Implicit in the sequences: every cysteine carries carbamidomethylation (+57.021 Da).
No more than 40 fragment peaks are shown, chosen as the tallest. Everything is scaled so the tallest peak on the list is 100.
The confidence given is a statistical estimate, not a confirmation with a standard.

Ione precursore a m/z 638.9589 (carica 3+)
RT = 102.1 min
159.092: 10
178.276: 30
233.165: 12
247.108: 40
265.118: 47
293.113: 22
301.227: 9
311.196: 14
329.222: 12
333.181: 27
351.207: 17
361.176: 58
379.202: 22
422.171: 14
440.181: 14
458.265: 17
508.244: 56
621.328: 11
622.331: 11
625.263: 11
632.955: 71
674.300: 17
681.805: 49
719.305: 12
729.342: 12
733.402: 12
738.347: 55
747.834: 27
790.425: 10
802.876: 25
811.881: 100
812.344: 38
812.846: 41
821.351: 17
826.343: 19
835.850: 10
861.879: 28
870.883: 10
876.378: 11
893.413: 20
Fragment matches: y(6) (733.402) | y(7) +G (790.425) | y(10)^2 +EE(+37.95)Y (625.263) | y(11)^2 +L (681.805) | y(12)^2 +L (738.347) | y(13)^2 +F (811.881) | y(14)^2 +Y (893.413) | b(2) +EY (293.113) | b(3) +F (440.181) | y(12)-H2O^2 (729.342) | y(13)-H2O^2 (802.876) | b(3)-H2O (422.171) | a(2) (265.118) | parent-H2O^3 (632.955) | Imm-W (159.092)
Ranked matches:
1) EYFLLEEYGPGFWVK with a calcium ion in place of two protons (+37.947 Da) (unlocalised) 0.90
Protein match: DNA replication regulator SLD3 (SLD3, P53135)
Position in protein: 58-72
Organism: Saccharomyces cerevisiae
Measured neutral mass: 1913.855 Da

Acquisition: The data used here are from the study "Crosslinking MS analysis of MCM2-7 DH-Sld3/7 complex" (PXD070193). The sample was obtained from Saccharomyces cerevisiae. The sample: run type: fraction series; material: purified MCM2-7 double hexamer-Sld3/Sld7 protein complex; treatment: BS3 crosslinking; dose: 5 mM BS3; extract: tryptic peptides, size exclusion enriched crosslinked peptides; fraction: SEC fraction 10. Proteolysis: trypsin. Measured on Orbitrap Fusion Lumos.